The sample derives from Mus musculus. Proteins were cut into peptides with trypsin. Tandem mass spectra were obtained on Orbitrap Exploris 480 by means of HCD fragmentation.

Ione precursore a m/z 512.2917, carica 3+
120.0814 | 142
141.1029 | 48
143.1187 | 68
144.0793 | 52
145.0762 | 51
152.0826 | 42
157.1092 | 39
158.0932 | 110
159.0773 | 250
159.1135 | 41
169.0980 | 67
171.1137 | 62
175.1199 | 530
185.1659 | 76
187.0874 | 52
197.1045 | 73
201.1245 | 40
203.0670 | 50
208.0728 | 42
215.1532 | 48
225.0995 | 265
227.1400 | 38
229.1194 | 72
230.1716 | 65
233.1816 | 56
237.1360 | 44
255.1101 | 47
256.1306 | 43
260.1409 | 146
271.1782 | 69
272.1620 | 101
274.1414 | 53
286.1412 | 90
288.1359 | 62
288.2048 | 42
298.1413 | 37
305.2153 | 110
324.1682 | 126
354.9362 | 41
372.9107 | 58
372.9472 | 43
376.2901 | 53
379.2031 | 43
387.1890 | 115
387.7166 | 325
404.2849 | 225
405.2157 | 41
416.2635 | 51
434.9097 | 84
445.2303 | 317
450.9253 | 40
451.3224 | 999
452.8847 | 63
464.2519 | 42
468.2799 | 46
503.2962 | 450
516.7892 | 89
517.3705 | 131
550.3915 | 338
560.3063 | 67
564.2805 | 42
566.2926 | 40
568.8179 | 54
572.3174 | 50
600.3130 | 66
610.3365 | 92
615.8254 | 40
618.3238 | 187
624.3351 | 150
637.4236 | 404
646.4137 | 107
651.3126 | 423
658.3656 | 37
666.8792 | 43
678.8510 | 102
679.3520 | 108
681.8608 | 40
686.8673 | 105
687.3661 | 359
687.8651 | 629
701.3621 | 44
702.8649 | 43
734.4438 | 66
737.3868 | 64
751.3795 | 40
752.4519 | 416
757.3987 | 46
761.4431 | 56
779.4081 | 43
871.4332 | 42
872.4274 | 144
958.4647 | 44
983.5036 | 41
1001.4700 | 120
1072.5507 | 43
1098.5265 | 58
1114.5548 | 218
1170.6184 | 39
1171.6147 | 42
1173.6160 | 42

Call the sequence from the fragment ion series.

Precursor m/z = 512.2917, charge = 3+, neutral mass = 1533.853 Da.

y ladder (C-terminus first), start = water + proton (19.018):
y1 175.1199: +156.1021 = R
y2 288.2048: +113.0849 = L/I
y3 416.2635: +128.0587 = Q
y4 503.2962: +87.0327 = S
y5 618.3238: +115.0276 = D
From the final y ion to the whole peptide (MH+): 916.54 = a gap that this step does not resolve

b fragments, read from the N-terminus, starting with one proton (1.007):
b1 404.2849: +403.2776 = V with the terminal +304.21
b2 517.3705: +113.0856 = L/I
b3 646.4137: +129.0432 = E
b4 761.4431: +115.0294 = D

b 761.4431 plus y 618.3238 differs from the neutral mass plus two protons by 156.10 = R

(tmtpro)-VIEDRDSQLR, calculated mass 1533.844 Da, is the peptide that was matched. Telling L from I takes more than these masses.

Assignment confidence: 99%
Fragment matches:
ion	m/z
y1	175.1199
y4	503.2962
y6++	387.7166
y7++	445.2303
b1	404.2849
y9-NH3	1114.5548
y5	618.3238
b8++	624.3351
y7-NH3	872.4274
b2	517.3705
y8-NH3	1001.4700
whole tag	305.2153
y1-NH3	158.0932
b3	646.4137
b6++	516.7892
y2-NH3	271.1782
b7++	560.3063
y5-H2O	600.3130
b4	761.4431
a1	376.2901
y3	416.2635
y6-NH3	757.3987
y6-NH3++	379.2031
y2	288.2048
b8-NH3++	615.8254
y9++	566.2926
y1-H2O	157.1092